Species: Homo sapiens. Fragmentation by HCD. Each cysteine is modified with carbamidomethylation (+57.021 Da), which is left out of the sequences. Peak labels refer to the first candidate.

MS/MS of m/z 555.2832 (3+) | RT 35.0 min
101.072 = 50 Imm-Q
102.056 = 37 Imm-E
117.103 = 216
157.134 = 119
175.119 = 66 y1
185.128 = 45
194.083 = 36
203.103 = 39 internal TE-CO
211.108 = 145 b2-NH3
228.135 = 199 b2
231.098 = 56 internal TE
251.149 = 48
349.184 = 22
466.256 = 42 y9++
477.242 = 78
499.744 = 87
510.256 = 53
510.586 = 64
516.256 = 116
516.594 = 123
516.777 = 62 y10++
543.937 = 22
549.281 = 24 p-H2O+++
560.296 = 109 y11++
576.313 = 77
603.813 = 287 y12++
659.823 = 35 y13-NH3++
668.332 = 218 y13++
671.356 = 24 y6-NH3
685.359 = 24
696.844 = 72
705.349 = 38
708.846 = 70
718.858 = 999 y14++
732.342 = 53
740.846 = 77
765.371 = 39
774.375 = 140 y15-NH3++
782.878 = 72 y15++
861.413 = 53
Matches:
1. VQTESSTGSVGSNRVR (prob. 0.99)
PTMs: none; Elemental formula: C65H114N24O27; Monoisotopic mass: 1662.8285 Da; Precursor mass error: -0.5 ppm; Explained intensity: 63%; Backbone bonds with an ion: 8 of 15; Taxon: Homo sapiens; Order not fixed by the main ion series: G8-V15